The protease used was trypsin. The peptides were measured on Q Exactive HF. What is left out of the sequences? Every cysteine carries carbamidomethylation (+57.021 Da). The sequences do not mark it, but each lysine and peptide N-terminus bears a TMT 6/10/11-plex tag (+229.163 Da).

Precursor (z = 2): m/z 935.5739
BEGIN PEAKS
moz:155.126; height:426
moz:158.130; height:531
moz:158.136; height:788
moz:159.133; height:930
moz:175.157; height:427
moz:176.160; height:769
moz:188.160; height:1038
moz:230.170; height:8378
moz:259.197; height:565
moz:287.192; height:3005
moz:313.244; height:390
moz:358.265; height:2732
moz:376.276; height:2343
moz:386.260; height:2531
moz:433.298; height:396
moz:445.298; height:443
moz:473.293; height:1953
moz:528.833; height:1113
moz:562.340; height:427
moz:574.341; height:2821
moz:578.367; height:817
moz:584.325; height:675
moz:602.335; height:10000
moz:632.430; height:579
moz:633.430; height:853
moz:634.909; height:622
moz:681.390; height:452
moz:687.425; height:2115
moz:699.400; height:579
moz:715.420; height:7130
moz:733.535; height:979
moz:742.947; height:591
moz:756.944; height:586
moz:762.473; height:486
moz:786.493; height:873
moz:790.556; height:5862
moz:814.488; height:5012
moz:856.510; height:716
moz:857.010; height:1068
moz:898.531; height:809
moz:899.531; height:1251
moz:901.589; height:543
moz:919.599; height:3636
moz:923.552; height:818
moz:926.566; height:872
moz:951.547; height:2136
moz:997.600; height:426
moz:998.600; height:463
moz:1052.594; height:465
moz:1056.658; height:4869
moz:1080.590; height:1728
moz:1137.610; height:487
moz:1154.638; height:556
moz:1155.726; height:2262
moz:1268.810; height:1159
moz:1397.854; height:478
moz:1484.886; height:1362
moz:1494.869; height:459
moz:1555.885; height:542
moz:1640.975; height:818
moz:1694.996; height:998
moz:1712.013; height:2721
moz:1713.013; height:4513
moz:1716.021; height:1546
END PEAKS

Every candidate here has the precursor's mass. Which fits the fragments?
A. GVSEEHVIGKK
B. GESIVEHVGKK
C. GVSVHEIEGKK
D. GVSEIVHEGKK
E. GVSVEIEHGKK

D = GVSEIVHEGKK. Matched ions (b and y): 15 for A, 10 for B, 14 for C, 23 for D and 15 for E.

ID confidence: near certain
Marked peaks: 230.170 -> whole tag, 259.197 -> a1, 287.192 -> b1, 358.265 -> a2, 376.276 -> y1, 386.260 -> b2, 445.298 -> a3, 473.293 -> b3, 528.833 -> y5 2+, 574.341 -> a4, 578.367 -> y6 2+, 584.325 -> b4-H2O, 602.335 -> b4, 634.909 -> y7 2+, 681.390 -> int(HEGK), 687.425 -> a5, 715.420 -> b5, 733.535 -> y2, 742.947 -> y9 2+, 786.493 -> a6, 790.556 -> y3, 814.488 -> b6, 901.589 -> y4-H2O, 919.599 -> y4, 923.552 -> a7, 926.566 -> precursor-H2O 2+, 951.547 -> b7, 1052.594 -> a8, 1056.658 -> y5, 1080.590 -> b8, 1137.610 -> b9, 1155.726 -> y6, 1268.810 -> y7, 1397.854 -> y8, 1484.886 -> y9, 1494.869 -> b10